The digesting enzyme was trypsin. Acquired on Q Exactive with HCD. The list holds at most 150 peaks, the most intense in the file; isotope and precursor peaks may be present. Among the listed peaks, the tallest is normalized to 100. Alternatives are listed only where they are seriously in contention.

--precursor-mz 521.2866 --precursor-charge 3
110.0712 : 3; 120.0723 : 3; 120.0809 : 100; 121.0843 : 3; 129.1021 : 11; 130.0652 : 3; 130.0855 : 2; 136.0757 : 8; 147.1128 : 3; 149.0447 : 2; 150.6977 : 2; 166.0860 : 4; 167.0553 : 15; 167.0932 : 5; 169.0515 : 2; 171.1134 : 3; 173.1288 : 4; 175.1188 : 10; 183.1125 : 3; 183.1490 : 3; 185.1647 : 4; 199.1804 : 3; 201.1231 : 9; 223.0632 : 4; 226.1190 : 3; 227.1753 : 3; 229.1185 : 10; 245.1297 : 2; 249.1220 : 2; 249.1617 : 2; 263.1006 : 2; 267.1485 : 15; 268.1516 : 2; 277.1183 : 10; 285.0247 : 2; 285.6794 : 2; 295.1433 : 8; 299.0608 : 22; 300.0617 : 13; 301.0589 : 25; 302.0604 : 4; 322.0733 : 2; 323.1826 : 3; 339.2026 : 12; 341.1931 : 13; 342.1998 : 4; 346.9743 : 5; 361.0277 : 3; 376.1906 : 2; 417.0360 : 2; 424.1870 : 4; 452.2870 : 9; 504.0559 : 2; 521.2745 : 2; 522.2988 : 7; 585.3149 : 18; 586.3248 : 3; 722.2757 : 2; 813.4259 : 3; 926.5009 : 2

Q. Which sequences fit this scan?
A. FFEVILIDPFH[Carbamidomethyl]K, 0.90

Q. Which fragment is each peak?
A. 120.0809 is imm. F, 585.3149 is y4, 267.1485 is a2, 341.1931 is y2, 129.1021 is y1-H2O, 229.1185 is internal EV, 277.1183 is internal FE, 201.1231 is internal EV-CO, 295.1433 is b2, 424.1870 is b3, 342.1998 is internal EVI, 323.1826 is y2-H2O, 121.0843 is imm. F iso1, 147.1128 is y1, 199.1804 is internal IL-CO, 227.1753 is internal IL, 813.4259 is y6, 110.0712 is imm. H, 130.0855 is y1-NH3, 245.1297 is internal PF, 926.5009 is y7, 268.1516 is a2 iso1, 249.1220 is internal FE-CO

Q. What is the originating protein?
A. Large ribosomal subunit protein eL15 (RPL15, P61313), residues 129 to 140.

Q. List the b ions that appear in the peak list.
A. b2 and b3.